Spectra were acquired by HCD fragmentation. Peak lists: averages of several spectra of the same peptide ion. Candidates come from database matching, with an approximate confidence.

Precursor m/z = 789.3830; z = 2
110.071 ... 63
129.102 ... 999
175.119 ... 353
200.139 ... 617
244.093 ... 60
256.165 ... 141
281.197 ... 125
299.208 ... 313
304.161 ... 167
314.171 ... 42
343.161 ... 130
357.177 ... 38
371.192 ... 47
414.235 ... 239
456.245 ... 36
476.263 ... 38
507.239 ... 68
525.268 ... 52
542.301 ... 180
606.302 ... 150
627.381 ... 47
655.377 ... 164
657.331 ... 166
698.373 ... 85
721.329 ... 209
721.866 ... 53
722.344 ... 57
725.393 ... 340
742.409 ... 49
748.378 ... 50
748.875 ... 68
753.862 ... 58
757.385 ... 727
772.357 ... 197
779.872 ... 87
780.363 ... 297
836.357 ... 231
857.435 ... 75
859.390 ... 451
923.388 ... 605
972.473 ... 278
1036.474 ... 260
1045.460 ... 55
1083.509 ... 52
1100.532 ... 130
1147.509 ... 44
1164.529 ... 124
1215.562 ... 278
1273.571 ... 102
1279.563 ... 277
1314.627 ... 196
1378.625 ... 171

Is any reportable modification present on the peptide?
Yes. Modification entry: deamidation on N8 and oxidation on M13.

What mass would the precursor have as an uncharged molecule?
Using (m/z − 1.00728) × 2, the mass is 1576.751 Da.

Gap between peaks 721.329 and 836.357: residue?
The residue mass of asparagine (N) with deamidation is 115.027, which matches the gap of 115.028.

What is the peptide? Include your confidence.
AKVDQLSN(deam)DVNAM(ox)R
Conf.: 99%
Alternatives: n/a

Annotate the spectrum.
y1 175.119, b2 200.139, int DQ 244.093, b3-H2O 281.197, b3 299.208, int VDQ 343.161, int DQL 357.177, b4 414.235, int VDQL 456.245, y4 507.239, b5-NH3 525.268, y5-CH4SO 542.301, y5 606.302, a6 627.381, b6 655.377, y6-CH4SO 657.331, y6 721.329, y13-CH4SO++ 721.866, y6 13C 722.344, b7 742.409, y13++ 753.862, precursor-CH4SO++ 757.385, y7-CH4SO 772.357, y7 836.357, b8 857.435, y8-CH4SO 859.390, y8 923.388, y9-CH4SO 972.473, y9 1036.474, y10-CH4SO 1100.532, y10-NH3 1147.509, y10 1164.529, y11-CH4SO 1215.562, y11 1279.563, y12-CH4SO 1314.627, y12 1378.625

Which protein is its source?
Major outer membrane lipoprotein Lpp (lpp, P69776), residues 39 to 52.

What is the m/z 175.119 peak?
m/z 175.119 is labelled y1, which refers to the last residue (R), charge 1+.

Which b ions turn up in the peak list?
b2, b3, b4, b6, b7 and b8.

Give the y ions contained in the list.
y1, y4, y5, y6, y7, y8, y9, y10, y11, y12 and y13.